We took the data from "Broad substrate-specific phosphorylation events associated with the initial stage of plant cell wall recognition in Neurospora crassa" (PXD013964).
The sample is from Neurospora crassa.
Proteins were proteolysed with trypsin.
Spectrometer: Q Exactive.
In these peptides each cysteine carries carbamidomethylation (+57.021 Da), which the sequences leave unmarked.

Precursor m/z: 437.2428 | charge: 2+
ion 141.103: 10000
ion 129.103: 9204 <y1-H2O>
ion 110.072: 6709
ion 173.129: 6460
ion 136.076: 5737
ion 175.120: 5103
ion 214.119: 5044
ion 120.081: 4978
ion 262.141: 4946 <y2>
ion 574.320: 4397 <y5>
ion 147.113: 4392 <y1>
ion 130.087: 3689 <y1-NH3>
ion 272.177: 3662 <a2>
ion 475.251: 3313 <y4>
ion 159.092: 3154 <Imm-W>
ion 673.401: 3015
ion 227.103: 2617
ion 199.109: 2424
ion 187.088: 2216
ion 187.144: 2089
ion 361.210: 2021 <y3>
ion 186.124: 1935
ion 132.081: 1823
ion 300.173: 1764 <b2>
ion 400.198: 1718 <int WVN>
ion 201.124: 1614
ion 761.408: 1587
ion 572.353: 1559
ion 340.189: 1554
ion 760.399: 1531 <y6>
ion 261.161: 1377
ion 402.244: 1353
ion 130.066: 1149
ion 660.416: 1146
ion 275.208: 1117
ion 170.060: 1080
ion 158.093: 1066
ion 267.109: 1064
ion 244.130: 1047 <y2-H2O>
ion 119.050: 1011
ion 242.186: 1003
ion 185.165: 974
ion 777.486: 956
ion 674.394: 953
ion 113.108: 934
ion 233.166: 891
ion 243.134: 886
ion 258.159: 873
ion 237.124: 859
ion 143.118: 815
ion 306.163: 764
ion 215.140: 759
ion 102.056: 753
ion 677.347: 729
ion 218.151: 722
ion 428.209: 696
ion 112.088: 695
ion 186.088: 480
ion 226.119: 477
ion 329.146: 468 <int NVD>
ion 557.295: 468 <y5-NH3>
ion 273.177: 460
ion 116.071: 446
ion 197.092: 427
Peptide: LWVNVDK
Conf.: 0.99
Alternative assignments: none close
Modifications: none
Elemental formula: C41H64N10O11
Calculated monoisotopic mass: 872.4756 Da
Precursor neutral mass: 872.471 Da